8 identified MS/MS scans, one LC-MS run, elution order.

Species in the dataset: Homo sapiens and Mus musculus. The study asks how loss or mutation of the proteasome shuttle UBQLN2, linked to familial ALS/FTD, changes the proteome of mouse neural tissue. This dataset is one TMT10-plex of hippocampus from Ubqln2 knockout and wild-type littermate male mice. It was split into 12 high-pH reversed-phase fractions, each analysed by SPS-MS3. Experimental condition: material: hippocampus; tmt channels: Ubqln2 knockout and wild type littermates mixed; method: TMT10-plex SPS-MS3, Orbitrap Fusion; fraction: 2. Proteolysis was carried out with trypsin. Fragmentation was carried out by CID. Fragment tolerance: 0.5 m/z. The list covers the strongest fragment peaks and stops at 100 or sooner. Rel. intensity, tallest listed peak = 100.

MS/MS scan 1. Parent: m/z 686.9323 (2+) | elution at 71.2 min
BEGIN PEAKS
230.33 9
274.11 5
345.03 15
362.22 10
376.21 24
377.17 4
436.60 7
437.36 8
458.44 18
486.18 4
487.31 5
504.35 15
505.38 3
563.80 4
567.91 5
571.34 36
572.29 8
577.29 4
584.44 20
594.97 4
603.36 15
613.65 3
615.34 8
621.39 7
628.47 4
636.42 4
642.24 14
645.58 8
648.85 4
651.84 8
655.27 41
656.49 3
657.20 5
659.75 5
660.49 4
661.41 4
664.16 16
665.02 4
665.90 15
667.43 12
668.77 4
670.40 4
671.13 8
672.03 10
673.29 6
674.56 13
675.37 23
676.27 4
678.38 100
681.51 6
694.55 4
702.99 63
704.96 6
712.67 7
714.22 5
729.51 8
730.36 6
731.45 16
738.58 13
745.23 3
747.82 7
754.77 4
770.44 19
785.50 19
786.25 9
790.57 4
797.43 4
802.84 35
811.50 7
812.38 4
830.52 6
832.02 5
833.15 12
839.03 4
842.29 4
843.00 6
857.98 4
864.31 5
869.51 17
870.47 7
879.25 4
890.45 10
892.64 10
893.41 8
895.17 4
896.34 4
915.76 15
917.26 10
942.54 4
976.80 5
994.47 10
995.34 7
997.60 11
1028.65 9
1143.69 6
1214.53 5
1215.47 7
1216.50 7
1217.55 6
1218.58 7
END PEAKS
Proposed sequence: [TMT6plex]-DLLAQVQK[TMT6plex]
Match confidence: 0.99
Alternative assignments: none
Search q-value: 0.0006
Order taken from the database: none
Labelled peaks:
* 376.21 = y1
* 504.35 = y2
* 603.36 = y3
* 731.45 = y4
* 1028.65 = y7
* 571.34 = b3
* 770.44 = b5
* 869.51 = b6
* 997.60 = b7
* 487.31 = y2-NH3
* 785.50 = y5-NH3
* 458.44 = y6^2+ or b2
* 678.38 = precursor-H2O^2+
* 377.17 = y1 iso1
* 505.38 = y2 iso1
* 572.29 = b3 iso1
* 870.47 = b6 iso1

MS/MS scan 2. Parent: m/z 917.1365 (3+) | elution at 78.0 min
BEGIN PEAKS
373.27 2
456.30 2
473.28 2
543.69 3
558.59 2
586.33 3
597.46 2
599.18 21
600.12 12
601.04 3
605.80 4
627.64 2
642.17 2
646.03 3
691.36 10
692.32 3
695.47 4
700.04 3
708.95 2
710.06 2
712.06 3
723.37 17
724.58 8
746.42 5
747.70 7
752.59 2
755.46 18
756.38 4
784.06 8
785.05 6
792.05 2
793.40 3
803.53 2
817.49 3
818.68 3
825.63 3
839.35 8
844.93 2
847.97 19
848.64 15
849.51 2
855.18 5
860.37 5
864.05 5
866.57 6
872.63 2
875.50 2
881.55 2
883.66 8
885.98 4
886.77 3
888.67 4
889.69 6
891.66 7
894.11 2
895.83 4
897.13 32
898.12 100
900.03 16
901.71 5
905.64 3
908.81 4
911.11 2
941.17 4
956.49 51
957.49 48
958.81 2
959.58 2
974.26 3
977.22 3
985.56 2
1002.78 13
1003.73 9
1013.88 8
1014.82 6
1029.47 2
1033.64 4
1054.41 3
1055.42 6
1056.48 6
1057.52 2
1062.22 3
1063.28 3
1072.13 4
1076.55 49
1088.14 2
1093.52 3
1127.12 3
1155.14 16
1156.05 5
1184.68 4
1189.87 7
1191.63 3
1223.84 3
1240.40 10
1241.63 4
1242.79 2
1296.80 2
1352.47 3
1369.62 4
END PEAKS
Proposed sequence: [TMT6plex]-ENLHPQSSC[Carbamidomethyl]VQGQVPIFPETPR
Match confidence: 0.99
Alternative assignments: none
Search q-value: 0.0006
Order taken from the database: E1-N2, P5-V10, G12-Q13, P15-I16, P18-E19, T20-R22
Labelled peaks:
* 373.27 = y3
* 599.18 = y5
* 956.49 = y8
* 1240.40 = y11
* 473.28 = b2
* 586.33 = b3
* 723.37 = b4
* 691.36 = b10^2+
* 755.46 = b11^2+
* 847.97 = b13^2+
* 897.13 = b14^2+
* 1002.78 = b16^2+

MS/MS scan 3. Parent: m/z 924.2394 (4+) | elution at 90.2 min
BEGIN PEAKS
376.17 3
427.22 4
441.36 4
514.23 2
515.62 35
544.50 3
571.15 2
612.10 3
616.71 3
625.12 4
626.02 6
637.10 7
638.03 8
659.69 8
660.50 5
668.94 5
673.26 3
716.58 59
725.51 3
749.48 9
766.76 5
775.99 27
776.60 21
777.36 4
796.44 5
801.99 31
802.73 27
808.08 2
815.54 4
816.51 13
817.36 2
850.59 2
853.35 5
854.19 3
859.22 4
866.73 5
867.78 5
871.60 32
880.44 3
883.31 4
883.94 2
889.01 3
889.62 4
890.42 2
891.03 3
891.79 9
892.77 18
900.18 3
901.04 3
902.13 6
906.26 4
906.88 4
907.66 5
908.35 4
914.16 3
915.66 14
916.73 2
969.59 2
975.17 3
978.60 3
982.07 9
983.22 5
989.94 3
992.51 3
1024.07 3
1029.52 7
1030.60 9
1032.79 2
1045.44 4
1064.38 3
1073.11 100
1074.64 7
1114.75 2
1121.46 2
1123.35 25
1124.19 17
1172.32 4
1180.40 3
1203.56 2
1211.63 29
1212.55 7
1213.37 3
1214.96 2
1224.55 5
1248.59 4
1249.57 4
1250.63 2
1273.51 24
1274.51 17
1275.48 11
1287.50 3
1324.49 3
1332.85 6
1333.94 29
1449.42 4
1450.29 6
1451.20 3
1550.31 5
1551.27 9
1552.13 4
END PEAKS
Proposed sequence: [TMT6plex]-TQSESETQESLTPSEVTK[TMT6plex]PFPPSDASVK[TMT6plex]
Match confidence: 0.99
Alternative assignments: none
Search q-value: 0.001
Order taken from the database: T1-T7, Q8-E9, S10-L11, P13-V16, T17-K18, P19-F20, P21-V27
Labelled peaks:
* 376.17 = y1
* 1029.52 = y8
* 515.62 = y8^2+
* 1273.51 = y10
* 1123.35 = y17^2+
* 749.48 = y17^3+
* 992.51 = b7
* 1249.57 = b9
* 775.99 = b12^2+
* 982.07 = b16^2+
* 1250.63 = b9 iso1
* 1274.51 = y10 iso1

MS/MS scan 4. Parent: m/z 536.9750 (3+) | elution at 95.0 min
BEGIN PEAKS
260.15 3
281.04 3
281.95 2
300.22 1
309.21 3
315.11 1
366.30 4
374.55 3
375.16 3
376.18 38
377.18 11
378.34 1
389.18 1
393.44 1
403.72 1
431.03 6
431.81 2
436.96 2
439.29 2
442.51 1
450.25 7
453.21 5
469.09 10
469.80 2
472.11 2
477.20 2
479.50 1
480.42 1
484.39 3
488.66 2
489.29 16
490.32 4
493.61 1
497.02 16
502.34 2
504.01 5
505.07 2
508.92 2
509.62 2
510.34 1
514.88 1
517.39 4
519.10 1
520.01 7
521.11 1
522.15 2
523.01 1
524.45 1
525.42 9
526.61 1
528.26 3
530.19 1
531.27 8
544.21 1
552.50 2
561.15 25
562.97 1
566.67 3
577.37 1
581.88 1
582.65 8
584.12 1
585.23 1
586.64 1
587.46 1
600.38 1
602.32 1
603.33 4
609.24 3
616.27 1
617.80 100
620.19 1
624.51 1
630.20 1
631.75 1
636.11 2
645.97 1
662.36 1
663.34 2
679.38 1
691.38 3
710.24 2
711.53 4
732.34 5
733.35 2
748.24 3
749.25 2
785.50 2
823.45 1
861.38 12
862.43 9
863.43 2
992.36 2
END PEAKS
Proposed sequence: [TMT6plex]-M[Oxidation]EILEMQLK[TMT6plex]
Match confidence: 0.99
Alternative assignments: none
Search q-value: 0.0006
Order taken from the database: M1-L4
Labelled peaks:
* 376.18 = y1
* 489.29 = y2
* 309.21 = y3^2+
* 732.34 = b4
* 861.38 = b5
* 497.02 = b6^2+
* 561.15 = b7^2+
* 617.80 = b8^2+
* 490.32 = y2 iso1
* 733.35 = b4 iso1

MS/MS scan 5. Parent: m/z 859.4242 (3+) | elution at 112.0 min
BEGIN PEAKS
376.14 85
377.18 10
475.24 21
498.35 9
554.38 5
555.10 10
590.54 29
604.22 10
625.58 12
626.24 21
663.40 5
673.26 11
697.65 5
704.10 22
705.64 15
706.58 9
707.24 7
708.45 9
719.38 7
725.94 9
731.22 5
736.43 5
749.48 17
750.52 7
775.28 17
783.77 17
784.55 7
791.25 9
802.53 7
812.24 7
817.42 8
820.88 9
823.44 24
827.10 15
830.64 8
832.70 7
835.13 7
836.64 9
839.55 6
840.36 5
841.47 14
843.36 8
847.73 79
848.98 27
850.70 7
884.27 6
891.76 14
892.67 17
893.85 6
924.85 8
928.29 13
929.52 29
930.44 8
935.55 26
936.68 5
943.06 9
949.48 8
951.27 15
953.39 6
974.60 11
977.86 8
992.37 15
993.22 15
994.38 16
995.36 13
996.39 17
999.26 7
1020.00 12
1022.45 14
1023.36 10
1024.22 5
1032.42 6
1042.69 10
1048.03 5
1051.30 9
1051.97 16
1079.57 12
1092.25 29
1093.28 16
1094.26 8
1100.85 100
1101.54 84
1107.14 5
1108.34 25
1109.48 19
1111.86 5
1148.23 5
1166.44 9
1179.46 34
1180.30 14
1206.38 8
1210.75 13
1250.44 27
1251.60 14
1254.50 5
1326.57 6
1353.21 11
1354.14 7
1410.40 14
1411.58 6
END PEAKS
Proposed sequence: [TMT6plex]-FEDGAVFLAAC[Carbamidomethyl]SSGDTDEVK[TMT6plex]
Match confidence: 0.99
Alternative assignments: none
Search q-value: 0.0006
Order taken from the database: F1-F7, D15-T16
Labelled peaks:
* 376.14 = y1
* 475.24 = y2
* 604.22 = y3
* 719.38 = y4
* 935.55 = y6
* 992.37 = y7
* 1079.57 = y8
* 1166.44 = y9
* 1326.57 = y10
* 791.25 = y13^2+
* 1108.34 = b8
* 1179.46 = b9
* 1250.44 = b10
* 1410.40 = b11
* 705.64 = b11^2+
* 929.52 = b16^2+
* 1051.30 = b18^2+
* 731.22 = b5-H2O
* 812.24 = b14-H2O^2+
* 749.48 = b12^2+ or b5
* 1100.85 = b19^2+ or y19^2+
* 936.68 = y6 iso1
* 1109.48 = b8 iso1
* 1180.30 = b9 iso1
* 1251.60 = b10 iso1
* 1411.58 = b11 iso1

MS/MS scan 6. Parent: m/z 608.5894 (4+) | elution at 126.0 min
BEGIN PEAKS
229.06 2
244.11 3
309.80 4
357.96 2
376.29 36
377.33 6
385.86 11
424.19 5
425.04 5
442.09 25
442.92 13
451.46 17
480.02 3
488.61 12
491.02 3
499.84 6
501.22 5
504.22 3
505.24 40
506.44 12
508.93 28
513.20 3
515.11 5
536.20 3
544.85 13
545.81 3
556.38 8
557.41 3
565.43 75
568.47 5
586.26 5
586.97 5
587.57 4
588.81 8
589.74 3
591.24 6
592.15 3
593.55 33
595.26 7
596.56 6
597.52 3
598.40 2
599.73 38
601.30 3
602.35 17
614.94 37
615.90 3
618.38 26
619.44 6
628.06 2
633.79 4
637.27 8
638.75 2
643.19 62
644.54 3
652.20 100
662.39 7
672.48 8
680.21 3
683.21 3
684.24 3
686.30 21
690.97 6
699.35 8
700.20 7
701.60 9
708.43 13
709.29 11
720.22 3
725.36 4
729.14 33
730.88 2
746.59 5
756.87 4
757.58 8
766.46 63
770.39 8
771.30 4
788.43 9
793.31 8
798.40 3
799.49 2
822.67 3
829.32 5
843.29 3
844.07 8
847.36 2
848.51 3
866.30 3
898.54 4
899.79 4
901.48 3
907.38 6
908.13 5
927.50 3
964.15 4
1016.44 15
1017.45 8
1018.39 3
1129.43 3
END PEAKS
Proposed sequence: [TMT6plex]-GPETSSLDLVDIQTQLEK[TMT6plex]
Match confidence: 0.99
Alternative assignments: none
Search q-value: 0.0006
Order taken from the database: G1-E3, T4-S5, Q13-T14
Labelled peaks:
* 376.29 = y1
* 505.24 = y2
* 618.38 = y3
* 746.59 = y4
* 488.61 = y6^2+
* 544.85 = y7^2+
* 602.35 = y8^2+
* 652.20 = y9^2+
* 708.43 = y10^2+
* 513.20 = b3
* 701.60 = b5
* 788.43 = b6
* 901.48 = b7
* 451.46 = b7^2+
* 1016.44 = b8
* 508.93 = b8^2+
* 1129.43 = b9
* 565.43 = b9^2+
* 614.94 = b10^2+
* 729.14 = b12^2+
* 556.38 = b9-H2O^2+
* 377.33 = y1 iso1
* 619.44 = y3 iso1
* 1017.45 = b8 iso1

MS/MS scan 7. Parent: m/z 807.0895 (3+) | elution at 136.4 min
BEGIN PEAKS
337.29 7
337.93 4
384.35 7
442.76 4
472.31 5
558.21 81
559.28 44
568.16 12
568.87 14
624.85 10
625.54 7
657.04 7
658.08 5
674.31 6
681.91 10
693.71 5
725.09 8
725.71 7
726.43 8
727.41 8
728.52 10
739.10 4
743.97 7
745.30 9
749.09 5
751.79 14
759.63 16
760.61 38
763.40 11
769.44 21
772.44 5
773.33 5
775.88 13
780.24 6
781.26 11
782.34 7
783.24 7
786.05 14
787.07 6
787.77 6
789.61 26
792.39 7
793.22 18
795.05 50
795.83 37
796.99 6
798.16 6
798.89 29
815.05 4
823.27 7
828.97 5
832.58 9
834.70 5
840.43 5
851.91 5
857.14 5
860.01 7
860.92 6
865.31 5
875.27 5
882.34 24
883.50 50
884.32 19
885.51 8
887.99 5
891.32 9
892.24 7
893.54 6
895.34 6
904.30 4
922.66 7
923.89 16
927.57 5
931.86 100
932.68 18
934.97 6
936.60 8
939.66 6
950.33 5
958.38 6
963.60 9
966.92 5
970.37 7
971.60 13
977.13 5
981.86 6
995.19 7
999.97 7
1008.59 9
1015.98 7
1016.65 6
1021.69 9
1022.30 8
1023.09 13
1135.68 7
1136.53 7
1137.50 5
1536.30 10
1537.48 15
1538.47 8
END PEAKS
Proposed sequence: [TMT6plex]-AGLSDAFMILNSSPEVPASQR
Match confidence: 0.90
Alternative assignments: none
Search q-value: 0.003
Order taken from the database: A1-F7, P14-E15, V16-R21
Labelled peaks:
* 883.50 = y8
* 970.37 = y9
* 891.32 = b7
* 1022.30 = b8
* 1135.68 = b9
* 624.85 = b10^2+
* 681.91 = b11^2+
* 882.34 = b15^2+
* 726.43 = b6-H2O
* 558.21 = y5 or b4
* 931.86 = y17^2+ or b16^2+
* 884.32 = y8 iso1
* 1136.53 = b9 iso1

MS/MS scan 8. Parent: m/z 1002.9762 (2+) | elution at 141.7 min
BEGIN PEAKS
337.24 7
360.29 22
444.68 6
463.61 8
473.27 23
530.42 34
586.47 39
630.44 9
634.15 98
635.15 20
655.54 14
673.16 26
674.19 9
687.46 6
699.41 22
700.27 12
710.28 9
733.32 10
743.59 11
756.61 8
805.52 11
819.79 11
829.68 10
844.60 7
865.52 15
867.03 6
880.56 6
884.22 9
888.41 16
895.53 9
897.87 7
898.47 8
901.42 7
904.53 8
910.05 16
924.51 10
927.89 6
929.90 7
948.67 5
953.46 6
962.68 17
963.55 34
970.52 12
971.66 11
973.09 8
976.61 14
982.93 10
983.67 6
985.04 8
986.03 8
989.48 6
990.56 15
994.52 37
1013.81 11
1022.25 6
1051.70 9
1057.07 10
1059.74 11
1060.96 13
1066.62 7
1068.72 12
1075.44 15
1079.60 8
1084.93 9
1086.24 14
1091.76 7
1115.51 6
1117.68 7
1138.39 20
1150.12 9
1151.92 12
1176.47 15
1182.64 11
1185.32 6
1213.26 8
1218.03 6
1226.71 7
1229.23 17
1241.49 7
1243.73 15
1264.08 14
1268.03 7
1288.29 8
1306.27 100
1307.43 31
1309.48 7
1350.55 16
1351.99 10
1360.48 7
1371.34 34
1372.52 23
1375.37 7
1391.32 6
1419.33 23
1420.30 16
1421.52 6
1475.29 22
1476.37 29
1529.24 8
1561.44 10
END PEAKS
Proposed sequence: [Acetyl]-MDALIIPVTM[Oxidation]EVPC[Carbamidomethyl]DSR
Match confidence: 0.90
Alternative assignments: none
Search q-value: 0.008
Order taken from the database: M1-A3, P7-V8, T9-E11, P13-R17
Labelled peaks:
* 634.15 = y5
* 733.32 = y6
* 1306.27 = y11
* 710.28 = y12^2+
* 360.29 = b3
* 473.27 = b4
* 586.47 = b5
* 699.41 = b6
* 895.53 = b8
* 1115.51 = a10
* 635.15 = y5 iso1
* 700.27 = b6 iso1
* 1307.43 = y11 iso1